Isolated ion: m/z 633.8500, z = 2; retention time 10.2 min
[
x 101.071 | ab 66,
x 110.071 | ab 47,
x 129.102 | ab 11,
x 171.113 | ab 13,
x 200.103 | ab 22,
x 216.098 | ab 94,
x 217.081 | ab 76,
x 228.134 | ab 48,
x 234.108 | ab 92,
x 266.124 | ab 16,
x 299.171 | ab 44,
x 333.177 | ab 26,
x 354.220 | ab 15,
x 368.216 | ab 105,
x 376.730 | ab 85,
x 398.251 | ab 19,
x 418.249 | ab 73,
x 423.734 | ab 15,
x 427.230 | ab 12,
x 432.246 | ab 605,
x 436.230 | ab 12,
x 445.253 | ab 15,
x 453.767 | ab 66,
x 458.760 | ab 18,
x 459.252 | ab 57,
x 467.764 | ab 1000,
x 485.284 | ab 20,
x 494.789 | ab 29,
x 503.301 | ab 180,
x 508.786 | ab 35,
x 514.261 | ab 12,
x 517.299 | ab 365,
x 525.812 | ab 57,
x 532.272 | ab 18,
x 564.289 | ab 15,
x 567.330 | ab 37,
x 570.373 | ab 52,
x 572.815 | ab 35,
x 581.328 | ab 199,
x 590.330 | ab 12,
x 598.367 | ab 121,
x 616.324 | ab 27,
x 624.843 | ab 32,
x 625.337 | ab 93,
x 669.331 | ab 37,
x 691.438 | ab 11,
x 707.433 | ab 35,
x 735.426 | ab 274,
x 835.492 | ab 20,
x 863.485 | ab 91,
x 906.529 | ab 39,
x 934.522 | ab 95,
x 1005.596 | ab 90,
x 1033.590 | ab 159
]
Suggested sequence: RLQSIHQAVQS
Match confidence: 99%
Runners-up: n/a
Molecular formula: C53H91N19O17
Calculated mass: 1265.6840 Da
Mass error: +1.1 ppm
Matched intensity: 87%
Cleavages seen: 8 of 10
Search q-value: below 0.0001
Stretches of unproven order: R1-Q3
Labelled peaks: immonium Q 101.071; immonium H 110.071; int. AV 171.113; int. QA 200.103; y2-H2O+ 216.098; y2-NH3+ 217.081; int. VQ 228.134; y2+ 234.108; int. HQ 266.124; int. QAV 299.171; y3+ 333.177; b6++ 368.216; b3+ 398.251; b7-NH3++ 423.734; int. QAVQ 427.230; b7++ 432.246; int. HQAV 436.230; b8-H2O++ 458.760; b8-NH3++ 459.252; b8++ 467.764; b4+ 485.284; b9-NH3++ 508.786; y5-H2O+ 514.261; b9++ 517.299; y5+ 532.272; a5+ 570.373; b10-NH3++ 572.815; b10++ 581.328; b5+ 598.367; precursor-H2O++ 624.843; precursor-NH3++ 625.337; y6+ 669.331; a6+ 707.433; b6+ 735.426; a7+ 835.492; b7+ 863.485; a8+ 906.529; b8+ 934.522; a9+ 1005.596; b9+ 1033.590

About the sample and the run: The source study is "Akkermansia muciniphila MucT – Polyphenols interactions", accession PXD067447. The sample is from Akkermansia muciniphila ATCC BAA-835. Sample details: strain: MucT (ATCC BAA-835); material: cells; medium: basal medium; treatment: vehicle control; time: 12 h. The enzyme used for digestion was trypsin. Spectra from Orbitrap Exploris 480, fragmentation method HCD.